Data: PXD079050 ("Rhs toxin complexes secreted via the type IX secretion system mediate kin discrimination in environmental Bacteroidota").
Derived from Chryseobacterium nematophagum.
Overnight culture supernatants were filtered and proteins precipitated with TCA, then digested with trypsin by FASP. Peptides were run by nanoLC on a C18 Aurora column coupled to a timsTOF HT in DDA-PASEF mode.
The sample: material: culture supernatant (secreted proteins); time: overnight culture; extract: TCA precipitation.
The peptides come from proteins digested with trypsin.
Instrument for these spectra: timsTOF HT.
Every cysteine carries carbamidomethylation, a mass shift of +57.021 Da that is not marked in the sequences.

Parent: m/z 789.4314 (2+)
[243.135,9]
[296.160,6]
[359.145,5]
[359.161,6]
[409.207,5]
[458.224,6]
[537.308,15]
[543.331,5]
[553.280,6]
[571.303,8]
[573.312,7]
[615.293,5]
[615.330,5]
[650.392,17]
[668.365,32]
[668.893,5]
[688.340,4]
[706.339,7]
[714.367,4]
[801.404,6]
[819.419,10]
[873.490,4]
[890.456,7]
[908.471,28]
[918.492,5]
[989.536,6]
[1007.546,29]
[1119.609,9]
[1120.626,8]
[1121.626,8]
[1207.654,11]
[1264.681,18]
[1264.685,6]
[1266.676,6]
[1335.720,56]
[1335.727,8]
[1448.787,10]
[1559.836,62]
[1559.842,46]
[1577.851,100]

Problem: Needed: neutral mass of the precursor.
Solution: Applying (m/z − 1.00728) × 2 yields 1576.848 Da.

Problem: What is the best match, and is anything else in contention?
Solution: {"ELAGSLVEEIKDFK": "99%"}

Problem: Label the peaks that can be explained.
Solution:
y3 409.207
y4 537.308
y5 650.392
y7 908.471
y8 1007.546
y9 1120.626
y10 1207.654
y11 1264.681
y12 1335.720
y12^2 668.365
y13 1448.787
b2 243.135
b5 458.224
b6 571.303
y7-H2O 890.456
y8-H2O 989.536
b3-H2O 296.160
b12-H2O 1266.676
p 1577.851
y9 M+1 1121.626

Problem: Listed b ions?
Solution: b2, b5 and b6.

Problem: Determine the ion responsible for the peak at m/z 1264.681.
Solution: The peak at m/z 1264.681 comes from y11, that is, the last 11 residues (GSLVEEIKDFK), charge 1+.

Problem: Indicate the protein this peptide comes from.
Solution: Phospho-sugar mutase (D1632_11660, A0A3M7L8J5), residues 476 to 489; the same sequence is also encoded elsewhere (other genes: 1).

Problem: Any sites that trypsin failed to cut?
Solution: No cut occurred after K11, so the count is 1.